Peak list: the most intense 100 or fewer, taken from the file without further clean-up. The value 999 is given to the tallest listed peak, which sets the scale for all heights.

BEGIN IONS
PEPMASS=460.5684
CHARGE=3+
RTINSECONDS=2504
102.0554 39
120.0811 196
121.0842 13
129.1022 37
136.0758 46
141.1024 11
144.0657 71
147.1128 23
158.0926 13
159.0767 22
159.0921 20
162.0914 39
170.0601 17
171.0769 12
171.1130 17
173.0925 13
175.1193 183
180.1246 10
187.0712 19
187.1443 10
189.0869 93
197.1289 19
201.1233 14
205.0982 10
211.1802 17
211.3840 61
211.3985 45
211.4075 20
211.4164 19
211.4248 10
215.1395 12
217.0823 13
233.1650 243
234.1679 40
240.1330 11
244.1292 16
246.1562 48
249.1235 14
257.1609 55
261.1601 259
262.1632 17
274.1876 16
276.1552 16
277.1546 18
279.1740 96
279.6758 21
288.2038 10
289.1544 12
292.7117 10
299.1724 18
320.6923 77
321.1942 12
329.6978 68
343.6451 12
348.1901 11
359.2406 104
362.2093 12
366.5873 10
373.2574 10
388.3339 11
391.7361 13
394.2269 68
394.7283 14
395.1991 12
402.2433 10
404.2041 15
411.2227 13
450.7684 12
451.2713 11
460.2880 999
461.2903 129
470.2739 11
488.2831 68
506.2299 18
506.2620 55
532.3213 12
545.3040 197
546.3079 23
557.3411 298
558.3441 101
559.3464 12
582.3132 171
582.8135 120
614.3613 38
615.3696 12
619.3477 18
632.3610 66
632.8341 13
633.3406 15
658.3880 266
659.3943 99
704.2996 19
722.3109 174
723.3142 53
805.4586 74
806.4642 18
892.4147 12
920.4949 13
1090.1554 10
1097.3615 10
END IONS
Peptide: DTSRFDLGELAR (near certain)
Modifications: none
Chemical formula: C58H94N18O21
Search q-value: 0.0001
Protein: Uncharacterized AAA domain-containing protein ycf46 (slr0374, Q55589)
Species: Synechocystis sp.
Precursor neutral mass: 1378.683 Da
Residues the ladder does not order: S3-D6
Identified fragments:
imm E: 102.06
imm F: 120.08
imm F M+1: 121.08
y1-NH3: 158.09
internal GE-CO: 159.08
internal LG: 171.11
y1: 175.12
y3²⁺: 180.12
internal GE: 187.07
a2: 189.09
b2: 217.08
y2: 246.16
y6-H2O²⁺: 320.69
y6-H2O²⁺ M+1: 321.19
y6²⁺: 329.70
y3: 359.24
y4-H2O: 470.27
y4: 488.28
y5: 545.30
y5 M+1: 546.31
y10²⁺: 582.31
y10²⁺ M+1: 582.81
y11²⁺: 632.83
y11²⁺ M+1: 633.34
y6: 658.39
y6 M+1: 659.39
b6-H2O: 704.30
b6: 722.31
b6 M+1: 723.31
b8: 892.41

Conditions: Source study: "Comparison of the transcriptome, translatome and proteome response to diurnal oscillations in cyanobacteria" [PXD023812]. This sample is of Synechocystis sp. PCC 6803 substr. GT-I origin. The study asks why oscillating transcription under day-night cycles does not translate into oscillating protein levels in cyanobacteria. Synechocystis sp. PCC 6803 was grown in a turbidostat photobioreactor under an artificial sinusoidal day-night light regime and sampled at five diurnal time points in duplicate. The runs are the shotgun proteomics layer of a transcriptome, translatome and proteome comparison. Sample details: strain: PCC 6803 substrain GT-I; material: cells; medium: BG-11; setting: turbidostat photobioreactor, artificial day-night light regime, 7% CO2. Peptides were produced with trypsin as the protease. Spectra were recorded on Q Exactive HF using HCD fragmentation.